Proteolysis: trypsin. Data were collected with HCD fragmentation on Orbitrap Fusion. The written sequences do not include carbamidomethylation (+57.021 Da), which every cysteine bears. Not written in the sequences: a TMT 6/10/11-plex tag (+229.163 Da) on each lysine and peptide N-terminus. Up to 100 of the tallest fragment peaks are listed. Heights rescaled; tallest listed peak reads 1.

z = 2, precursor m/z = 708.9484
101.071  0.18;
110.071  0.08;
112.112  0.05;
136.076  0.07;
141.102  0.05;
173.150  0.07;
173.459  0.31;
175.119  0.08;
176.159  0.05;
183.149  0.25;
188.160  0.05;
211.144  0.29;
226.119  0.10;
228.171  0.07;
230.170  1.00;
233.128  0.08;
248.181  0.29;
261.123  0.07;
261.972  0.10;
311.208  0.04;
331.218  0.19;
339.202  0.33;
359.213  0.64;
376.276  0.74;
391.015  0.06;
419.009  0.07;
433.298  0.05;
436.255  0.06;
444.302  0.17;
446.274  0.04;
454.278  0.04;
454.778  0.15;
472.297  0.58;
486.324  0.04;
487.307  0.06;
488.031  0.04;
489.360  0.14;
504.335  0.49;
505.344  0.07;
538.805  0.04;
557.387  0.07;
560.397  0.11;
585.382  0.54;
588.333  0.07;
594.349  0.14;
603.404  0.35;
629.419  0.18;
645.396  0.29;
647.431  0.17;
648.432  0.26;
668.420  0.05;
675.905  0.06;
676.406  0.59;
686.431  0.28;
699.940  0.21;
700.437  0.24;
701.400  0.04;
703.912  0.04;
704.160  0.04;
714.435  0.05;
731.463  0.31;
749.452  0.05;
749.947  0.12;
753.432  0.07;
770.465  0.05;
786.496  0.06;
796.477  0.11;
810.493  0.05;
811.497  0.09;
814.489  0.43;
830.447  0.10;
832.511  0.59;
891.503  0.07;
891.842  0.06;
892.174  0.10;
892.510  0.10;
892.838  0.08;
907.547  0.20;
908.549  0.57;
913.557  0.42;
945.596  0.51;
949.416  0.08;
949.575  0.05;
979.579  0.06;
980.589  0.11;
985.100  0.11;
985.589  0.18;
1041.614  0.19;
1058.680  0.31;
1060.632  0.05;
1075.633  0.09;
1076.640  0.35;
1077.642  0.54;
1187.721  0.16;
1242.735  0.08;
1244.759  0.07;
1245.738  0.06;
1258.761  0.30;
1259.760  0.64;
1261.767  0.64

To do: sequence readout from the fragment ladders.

Charge 2+ and m/z 708.9484 put the neutral mass of the precursor at 1415.882 Da.

We read the y series from the C-terminus, starting from water plus a proton (19.018):
y1 376.276: +357.258 = K(+229.16)
y2 504.335: +128.059 = Q
y3 603.404: +99.069 = V
y4 731.463: +128.059 = Q
y5 832.511: +101.048 = T
y6 945.596: +113.085 = L/I
y7 1058.680: +113.084 = L/I
Delta mass, final y ion to intact peptide (MH+): 358.21 = E with the terminal +229.16

Stepping through the b ions from the N-terminus, beginning from a proton (1.007):
b1 359.213: +358.206 = E with the terminal +229.16
b2 472.297: +113.084 = L/I
b3 585.382: +113.085 = L/I
b4 686.431: +101.049 = T
b5 814.489: +128.058 = Q
b6 913.557: +99.068 = V
b7 1041.614: +128.057 = Q
What remains between the final b ion and the whole peptide (MH+, less water)? 357.26 = K(+229.16)

EILTQVQK, calculated mass 1415.875 Da, is the peptide that was matched. Caveat: nothing in these steps tells L from I.

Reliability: 0.99
Labelled peaks:
  230.170 cleaved tag
  376.276 y(1)
  359.213 b(1)
  832.511 y(5)
  472.297 b(2)
  585.382 b(3)
  945.596 y(6)
  504.335 y(2)
  814.489 b(5)
  913.557 b(6)
  603.404 y(3)
  731.463 y(4)
  1058.680 y(7)
  686.431 b(4)
  700.437 prec-NH3(2+)
  699.940 prec-H2O(2+)
  1041.614 b(7)
  331.218 a(1)
  101.071 imm Q
  444.302 a(2)
  796.477 b(5)-H2O
  557.387 a(3)
  786.496 a(5)
  487.307 y(2)-NH3
  714.435 y(4)-NH3
  668.420 b(4)-H2O
  486.324 y(2)-H2O